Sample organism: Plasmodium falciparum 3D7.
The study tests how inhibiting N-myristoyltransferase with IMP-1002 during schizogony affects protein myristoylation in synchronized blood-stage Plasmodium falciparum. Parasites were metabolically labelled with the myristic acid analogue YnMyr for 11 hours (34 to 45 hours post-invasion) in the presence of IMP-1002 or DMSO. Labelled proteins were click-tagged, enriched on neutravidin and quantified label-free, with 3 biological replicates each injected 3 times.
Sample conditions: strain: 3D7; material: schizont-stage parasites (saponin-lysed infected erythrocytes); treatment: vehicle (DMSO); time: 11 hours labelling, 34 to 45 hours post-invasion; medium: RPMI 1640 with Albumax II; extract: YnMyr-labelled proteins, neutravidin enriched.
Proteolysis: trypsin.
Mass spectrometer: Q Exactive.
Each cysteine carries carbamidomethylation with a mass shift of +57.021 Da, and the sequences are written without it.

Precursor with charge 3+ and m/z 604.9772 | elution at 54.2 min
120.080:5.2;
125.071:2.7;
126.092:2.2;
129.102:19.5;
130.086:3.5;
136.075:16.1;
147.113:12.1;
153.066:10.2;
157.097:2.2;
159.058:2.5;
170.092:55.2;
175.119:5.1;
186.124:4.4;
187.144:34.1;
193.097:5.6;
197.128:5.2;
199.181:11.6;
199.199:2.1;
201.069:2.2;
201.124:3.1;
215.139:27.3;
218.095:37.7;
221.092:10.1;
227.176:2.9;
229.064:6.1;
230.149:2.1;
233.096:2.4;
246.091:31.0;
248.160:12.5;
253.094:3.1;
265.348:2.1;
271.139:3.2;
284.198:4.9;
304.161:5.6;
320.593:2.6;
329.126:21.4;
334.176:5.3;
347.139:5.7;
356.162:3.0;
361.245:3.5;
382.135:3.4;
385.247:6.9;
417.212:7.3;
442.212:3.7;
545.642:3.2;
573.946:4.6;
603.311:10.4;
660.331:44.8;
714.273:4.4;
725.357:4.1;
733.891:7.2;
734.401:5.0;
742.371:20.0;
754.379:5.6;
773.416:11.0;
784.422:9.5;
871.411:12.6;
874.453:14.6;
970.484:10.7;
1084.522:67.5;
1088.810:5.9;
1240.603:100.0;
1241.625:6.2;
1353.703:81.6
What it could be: {"NMTLIGVNVEHDELTK": "99%"}
Modified residues: none
Monoisotopic mass: 1811.9087 Da
Error: +0.6 ppm
Explained intensity: 68%
Bonds covered: 11 of 15
Taxon: Plasmodium falciparum
Precursor neutral mass: 1811.910 Da
Fragment ions: 147.11 y1, 248.16 y2, 361.25 y3, 742.37 y6, 871.41 y7, 970.48 y8, 1084.52 y9, 1240.60 y11, 1353.70 y12, 733.89 y13^2+, 784.42 y14^2+, 246.09 b2, 347.14 b3, 129.10 y1-18, 130.09 y1-17, 230.15 y2-18, 725.36 y6-17, 229.06 b2-17, 329.13 b3-18, 442.21 b4-18, 218.10 a2, 157.10 int GV, 187.14 int TL-28, 197.13 int TL-18, 199.18 int LI-28, 215.14 int TL, 227.18 int LI, 233.10 int MT, 253.09 int HD, 271.14 int GVN, 284.20 int LIG, 382.14 int EHD, 385.25 int TLIG
Probable second peptide in the scan: GYLTIGGIEER, 2+, precursor 604.32. Ions: 175.12 y1, 221.09 b2, 304.16 y2, 334.18 b3, 603.31 y5, 660.33 y6, 773.42 y7